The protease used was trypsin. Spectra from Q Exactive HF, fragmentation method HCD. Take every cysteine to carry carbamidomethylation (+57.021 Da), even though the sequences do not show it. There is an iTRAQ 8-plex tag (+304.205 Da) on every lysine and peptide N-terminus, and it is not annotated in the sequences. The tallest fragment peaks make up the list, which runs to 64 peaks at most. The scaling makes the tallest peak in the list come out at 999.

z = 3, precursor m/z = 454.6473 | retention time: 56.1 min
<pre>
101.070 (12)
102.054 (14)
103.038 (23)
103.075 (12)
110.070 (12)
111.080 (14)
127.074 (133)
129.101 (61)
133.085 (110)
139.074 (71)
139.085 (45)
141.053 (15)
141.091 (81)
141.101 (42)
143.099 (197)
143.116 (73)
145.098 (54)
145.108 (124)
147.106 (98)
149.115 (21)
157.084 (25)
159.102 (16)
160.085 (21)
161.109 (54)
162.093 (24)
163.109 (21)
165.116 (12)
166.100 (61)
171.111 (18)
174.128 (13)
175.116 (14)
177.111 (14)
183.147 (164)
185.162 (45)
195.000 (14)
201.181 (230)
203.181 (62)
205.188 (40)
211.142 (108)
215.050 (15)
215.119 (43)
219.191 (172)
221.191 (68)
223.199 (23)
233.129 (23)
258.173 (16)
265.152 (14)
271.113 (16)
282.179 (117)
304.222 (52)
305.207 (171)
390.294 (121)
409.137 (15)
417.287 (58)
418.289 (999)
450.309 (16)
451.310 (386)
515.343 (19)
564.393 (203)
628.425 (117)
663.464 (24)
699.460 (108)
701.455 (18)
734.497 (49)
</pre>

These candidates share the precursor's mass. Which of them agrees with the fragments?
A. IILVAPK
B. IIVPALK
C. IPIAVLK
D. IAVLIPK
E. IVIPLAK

Answer: C
How many b and y ions does each candidate match? 2 for A, 3 for B, 8 for C, 2 for D and 2 for E.

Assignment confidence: 0.99
Peak identities:
* 451.31 = y1
* 564.39 = y2
* 663.46 = y3
* 734.50 = y4
* 418.29 = b1
* 515.34 = b2
* 628.43 = b3
* 699.46 = b4
* 390.29 = a1
* 143.12 = internal AV-CO
* 171.11 = internal AV
* 183.15 = internal PI-CO
* 211.14 = internal PI
* 282.18 = internal PIA
* 305.21 = whole tag